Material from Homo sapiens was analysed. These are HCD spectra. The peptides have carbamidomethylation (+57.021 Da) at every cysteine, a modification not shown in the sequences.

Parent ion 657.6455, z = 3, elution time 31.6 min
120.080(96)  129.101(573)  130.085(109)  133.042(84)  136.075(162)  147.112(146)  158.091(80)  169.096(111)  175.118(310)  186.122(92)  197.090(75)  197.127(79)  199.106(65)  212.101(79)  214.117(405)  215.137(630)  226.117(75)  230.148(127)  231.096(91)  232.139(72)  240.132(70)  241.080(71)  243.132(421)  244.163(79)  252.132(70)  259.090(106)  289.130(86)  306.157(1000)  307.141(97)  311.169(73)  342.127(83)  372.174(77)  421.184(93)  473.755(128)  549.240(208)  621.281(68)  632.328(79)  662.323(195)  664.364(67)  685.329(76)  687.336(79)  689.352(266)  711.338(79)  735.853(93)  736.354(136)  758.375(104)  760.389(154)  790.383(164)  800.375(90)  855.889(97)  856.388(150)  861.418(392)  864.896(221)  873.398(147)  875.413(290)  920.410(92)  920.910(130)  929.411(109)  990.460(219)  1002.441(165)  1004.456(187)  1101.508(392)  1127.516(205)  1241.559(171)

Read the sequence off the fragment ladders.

Precursor neutral mass is 1969.915 Da (m/z 657.6455, charge state 3+).

y series, read from the C-terminus, beginning at water plus a proton (19.018):
y1 175.118: +156.100 = R
y2 306.157: +131.039 = M
y3 421.184: +115.027 = D
y4 549.240: +128.056 = Q
y5 662.323: +113.083 = L/I
y6 790.383: +128.060 = Q
y7 861.418: +71.035 = A
y8 990.460: +129.042 = E
y9 1127.516: +137.056 = H
y10 1241.559: +114.043 = N
Last y ion to MH+: 729.36 = a stretch of undetermined residues

From the N-terminus, the b series, with one proton (1.007) as its origin:
b2 243.132: +242.125 = a mass that would fit E + L/I, or K + N
b3 372.174: +129.042 = E

Between the cleavages of b 372.174 and y 1241.559, by the precursor mass: 358.20 = a stretch of undetermined residues

Reading, N- to C-terminus: (242.125 Da)E(358.20 Da)NHEAQLQDMR (unresolved stretches are given as masses). Each L may be isoleucine.

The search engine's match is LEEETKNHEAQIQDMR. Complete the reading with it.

242.125: LE, 242.127 by calculation
358.20: ETK, 358.185 by calculation
Whole peptide: calculated 1969.916 Da, measured 1969.915.

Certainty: secure, 99%
Ions assigned: 158.091 y1-NH3, 175.118 y1, 215.137 a2, 230.148 TK internal, 231.096 ET internal, 241.080 EE-H2O internal, 243.132 b2, 259.090 EE internal, 289.130 y2-NH3, 306.157 y2, 372.174 b3, 421.184 y3, 549.240 y4, 621.281 y10++, 662.323 y5, 685.329 y11++, 735.853 y12++, 736.354 y12++ iso1, 790.383 y6, 800.375 y13++, 855.889 y14-H2O++, 856.388 y14-NH3++, 861.418 y7, 864.896 y14++, 920.410 y15-H2O++, 920.910 y15-NH3++, 929.411 y15++, 990.460 y8, 1127.516 y9, 1241.559 y10